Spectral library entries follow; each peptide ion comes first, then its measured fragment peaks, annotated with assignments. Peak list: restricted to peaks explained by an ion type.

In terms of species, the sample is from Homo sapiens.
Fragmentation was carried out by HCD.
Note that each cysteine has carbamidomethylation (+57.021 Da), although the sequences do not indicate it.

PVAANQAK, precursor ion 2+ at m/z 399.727
129.102	65	y1-H2O
130.086	38	y1-NH3
147.113	54	y1
169.134	837	a2
171.113	24	internal-VA
197.129	208	b2
218.150	64	y2
243.109	102	internal-NQ
257.124	44	internal-AAN
268.166	74	b3
314.145	67	internal-ANQ
328.197	44	y3-H2O
329.182	73	y3-NH3
339.204	38	b4
346.208	55	y3
385.184	106	internal-AANQ
443.225	56	y4-NH3
460.252	91	y4
514.260	26	y5-NH3
531.289	145	y5
581.306	24	b6
585.299	52	y6-NH3
602.326	999	y6
684.370	31	y7-NH3
701.395	445	y7
Probability: 0.99